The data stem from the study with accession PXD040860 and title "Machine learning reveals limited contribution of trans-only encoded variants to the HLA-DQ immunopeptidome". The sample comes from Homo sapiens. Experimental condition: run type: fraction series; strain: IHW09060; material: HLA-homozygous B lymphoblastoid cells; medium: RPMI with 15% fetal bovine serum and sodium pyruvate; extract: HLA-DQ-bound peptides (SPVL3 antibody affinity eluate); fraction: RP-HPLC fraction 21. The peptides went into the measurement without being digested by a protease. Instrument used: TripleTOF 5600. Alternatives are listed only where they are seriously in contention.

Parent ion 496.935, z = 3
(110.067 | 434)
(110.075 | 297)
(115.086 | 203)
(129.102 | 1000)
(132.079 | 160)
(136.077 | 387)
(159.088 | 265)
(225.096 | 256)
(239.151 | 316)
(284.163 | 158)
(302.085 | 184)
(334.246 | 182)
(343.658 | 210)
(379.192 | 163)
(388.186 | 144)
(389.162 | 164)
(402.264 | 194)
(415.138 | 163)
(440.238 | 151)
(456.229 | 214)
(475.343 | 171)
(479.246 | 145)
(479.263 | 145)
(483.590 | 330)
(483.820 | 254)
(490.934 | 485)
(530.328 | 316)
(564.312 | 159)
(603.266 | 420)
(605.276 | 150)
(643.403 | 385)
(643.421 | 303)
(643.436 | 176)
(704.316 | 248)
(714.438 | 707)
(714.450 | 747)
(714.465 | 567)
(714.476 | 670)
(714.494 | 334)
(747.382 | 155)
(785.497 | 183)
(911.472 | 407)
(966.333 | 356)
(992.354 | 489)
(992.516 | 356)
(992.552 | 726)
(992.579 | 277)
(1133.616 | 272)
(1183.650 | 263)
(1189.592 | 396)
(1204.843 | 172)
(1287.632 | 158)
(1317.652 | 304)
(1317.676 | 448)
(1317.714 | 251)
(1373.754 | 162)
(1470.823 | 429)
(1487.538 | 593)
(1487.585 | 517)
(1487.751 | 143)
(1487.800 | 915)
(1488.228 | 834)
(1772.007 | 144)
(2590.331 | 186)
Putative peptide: RQGNM(+15.99)TAALQAALK
Estimated probability: 0.99
Chemical formula: C61H109N21O20S
Calculated mass: 1487.7878 Da
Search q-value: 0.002
Protein match: Actin-related protein 2/3 complex subunit 5 (ARPC5, O15511)
Location: 47-60
Neutral mass: 1487.783 Da
Matched peaks: 129.102: y1-H2O | 714.450: y7 | 490.934: precursor-H2O^3 | 603.266: b5 | 530.328: y5 | 643.421: y6 | 704.316: b6 | 456.229: b4 | 343.658: b6-H2O^2 | 402.264: y4 | 785.497: y8 | 388.186: b7^2